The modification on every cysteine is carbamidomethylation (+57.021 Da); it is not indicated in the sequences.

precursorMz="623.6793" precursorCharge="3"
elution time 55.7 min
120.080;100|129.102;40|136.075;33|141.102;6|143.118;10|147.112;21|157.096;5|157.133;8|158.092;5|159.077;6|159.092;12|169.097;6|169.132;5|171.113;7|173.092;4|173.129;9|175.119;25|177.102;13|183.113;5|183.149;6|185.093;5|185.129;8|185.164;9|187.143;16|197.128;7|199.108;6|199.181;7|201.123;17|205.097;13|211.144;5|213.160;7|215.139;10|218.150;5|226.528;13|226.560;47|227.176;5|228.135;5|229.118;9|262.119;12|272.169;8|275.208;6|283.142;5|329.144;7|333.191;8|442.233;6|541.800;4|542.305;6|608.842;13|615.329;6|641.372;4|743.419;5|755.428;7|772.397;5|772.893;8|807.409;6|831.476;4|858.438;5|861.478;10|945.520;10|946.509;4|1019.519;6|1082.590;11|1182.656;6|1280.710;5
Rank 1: FGGVDIVVHNAGVTLDKK 0.90
PTMs: none; Chemical formula: C84H137N23O25; Precursor error: +0.3 ppm; Explained intensity: 38%; Bond coverage: 8 of 17; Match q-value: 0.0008; Residues the ladder does not order: V4-I6, N10-D16
Peak identities:
120.080;100 <imm F>|129.102;40 <y1-H2O>|136.075;33 <unassigned>|141.102;6 <unassigned>|143.118;10 <unassigned>|147.112;21 <y1>|157.096;5 <unassigned>|157.133;8 <unassigned>|158.092;5 <unassigned>|159.077;6 <unassigned>|159.092;12 <unassigned>|169.097;6 <unassigned>|169.132;5 <unassigned>|171.113;7 <unassigned>|173.092;4 <unassigned>|173.129;9 <unassigned>|175.119;25 <unassigned>|177.102;13 <a2>|183.113;5 <unassigned>|183.149;6 <unassigned>|185.093;5 <unassigned>|185.129;8 <unassigned>|185.164;9 <unassigned>|187.143;16 <unassigned>|197.128;7 <unassigned>|199.108;6 <unassigned>|199.181;7 <unassigned>|201.123;17 <unassigned>|205.097;13 <b2>|211.144;5 <unassigned>|213.160;7 <unassigned>|215.139;10 <unassigned>|218.150;5 <unassigned>|226.528;13 <unassigned>|226.560;47 <unassigned>|227.176;5 <unassigned>|228.135;5 <AGV internal>|229.118;9 <unassigned>|262.119;12 <b3>|272.169;8 <unassigned>|275.208;6 <y2>|283.142;5 <unassigned>|329.144;7 <GGVD internal>|333.191;8 <unassigned>|442.233;6 <unassigned>|541.800;4 <y10(2+)>|542.305;6 <y10(2+) 13C>|608.842;13 <unassigned>|615.329;6 <unassigned>|641.372;4 <unassigned>|743.419;5 <y7-NH3>|755.428;7 <unassigned>|772.397;5 <unassigned>|772.893;8 <unassigned>|807.409;6 <unassigned>|831.476;4 <unassigned>|858.438;5 <unassigned>|861.478;10 <y17(2+)>|945.520;10 <y9>|946.509;4 <unassigned>|1019.519;6 <unassigned>|1082.590;11 <y10>|1182.656;6 <unassigned>|1280.710;5 <y12>

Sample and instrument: Recorded for this sample: material: tomb wall material. Digest: trypsin. MS/MS acquired on Orbitrap Exploris 480.